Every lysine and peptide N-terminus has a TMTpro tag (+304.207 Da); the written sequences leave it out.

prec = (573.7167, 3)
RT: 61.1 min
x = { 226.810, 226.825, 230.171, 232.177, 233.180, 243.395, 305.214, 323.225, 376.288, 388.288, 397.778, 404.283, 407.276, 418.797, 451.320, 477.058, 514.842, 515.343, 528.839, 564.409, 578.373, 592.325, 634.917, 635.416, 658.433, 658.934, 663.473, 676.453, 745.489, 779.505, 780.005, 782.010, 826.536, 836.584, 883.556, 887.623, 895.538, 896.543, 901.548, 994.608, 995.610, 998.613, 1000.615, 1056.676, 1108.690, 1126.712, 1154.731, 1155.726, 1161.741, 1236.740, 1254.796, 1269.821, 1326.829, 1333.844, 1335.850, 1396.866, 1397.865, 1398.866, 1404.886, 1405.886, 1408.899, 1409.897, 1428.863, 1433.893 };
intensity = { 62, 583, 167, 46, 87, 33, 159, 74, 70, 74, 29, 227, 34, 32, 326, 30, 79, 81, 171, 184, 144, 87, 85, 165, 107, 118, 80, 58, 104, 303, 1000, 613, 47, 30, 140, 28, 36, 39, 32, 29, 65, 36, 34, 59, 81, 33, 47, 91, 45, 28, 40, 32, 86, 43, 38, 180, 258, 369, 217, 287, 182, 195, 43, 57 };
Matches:
#1 VKGYVLK	0.99
Elemental formula: C63[13C]21H142N12[15N]6O18
Monoisotopic mass: 1718.1276 Da
Precursor mass error: +0.4 ppm
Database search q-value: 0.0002
Source protein: Pyruvate, phosphate dikinase (ppdK, Q6MNT6)
Location: 512-518
Observed mass: 1718.128 Da
Stretches of unproven order: none
Fragment assignments:
305.214 tag ion
376.288 a1
404.283 b1
418.797 b2(2+)
451.320 y1
528.839 b4(2+)
564.409 y2
578.373 b5(2+)
634.917 b6(2+)
658.433 y6(2+)
658.934 y6(2+) 13C
663.473 y3
826.536 y4
836.584 b2
883.556 y5
1056.676 b4

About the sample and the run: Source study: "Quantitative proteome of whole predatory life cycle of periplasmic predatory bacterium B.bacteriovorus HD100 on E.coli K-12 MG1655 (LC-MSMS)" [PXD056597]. The biological source of the sample is Bdellovibrio bacteriovorus HD100. Enzymatic digestion was performed using trypsin. Acquisition was done on Orbitrap Fusion Lumos.